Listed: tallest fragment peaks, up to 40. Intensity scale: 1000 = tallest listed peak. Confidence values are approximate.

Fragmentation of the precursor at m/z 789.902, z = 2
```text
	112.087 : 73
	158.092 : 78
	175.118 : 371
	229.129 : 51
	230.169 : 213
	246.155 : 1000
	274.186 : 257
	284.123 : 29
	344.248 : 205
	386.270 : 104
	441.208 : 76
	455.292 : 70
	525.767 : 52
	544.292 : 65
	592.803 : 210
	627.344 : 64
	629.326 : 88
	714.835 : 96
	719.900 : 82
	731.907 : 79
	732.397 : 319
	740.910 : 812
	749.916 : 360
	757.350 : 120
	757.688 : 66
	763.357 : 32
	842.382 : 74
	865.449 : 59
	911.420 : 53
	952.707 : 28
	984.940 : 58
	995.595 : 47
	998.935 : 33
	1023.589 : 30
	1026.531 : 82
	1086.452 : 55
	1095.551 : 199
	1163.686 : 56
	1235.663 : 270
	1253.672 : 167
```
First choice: (+229.16)-RS(+79.97)GAGALAGAPDAR - 0.90
Formula: C59[13C]4H109N21[15N]O23P
Share of listed intensity explained: 57%
Bonds covered: 5 of 13
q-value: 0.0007
Residues whose order the peaks leave open: G3-G9, A10-D12
Matched peaks:
| m/z | ion |
|---|---|
| 246.16 | y2 |
| 740.91 | prec-98(2+) |
| 175.12 | y1 |
| 1235.66 | b12-98 |
| 230.17 | whole tag |
| 1095.55 | y13-98 |
| 386.27 | b1 |
| 1026.53 | y12 |
| 158.09 | y1-17 |
| 441.21 | y4-17 |
| 112.09 | immonium R-17 |
| 455.29 | b2-98 |
| 525.77 | b9(2+) |
| 229.13 | y2-17 |
| 1023.59 | b10-98 |
| 284.12 | internal APD |

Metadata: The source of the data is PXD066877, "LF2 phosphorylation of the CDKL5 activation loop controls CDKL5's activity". The biological source of the sample is Chlamydomonas reinhardtii. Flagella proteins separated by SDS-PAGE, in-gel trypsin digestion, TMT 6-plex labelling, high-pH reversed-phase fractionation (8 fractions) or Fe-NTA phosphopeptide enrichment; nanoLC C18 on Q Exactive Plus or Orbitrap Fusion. The sample: method: TMT 6-plex, Q Exactive Plus. Proteins were subjected to digestion with trypsin. Fragmented by HCD.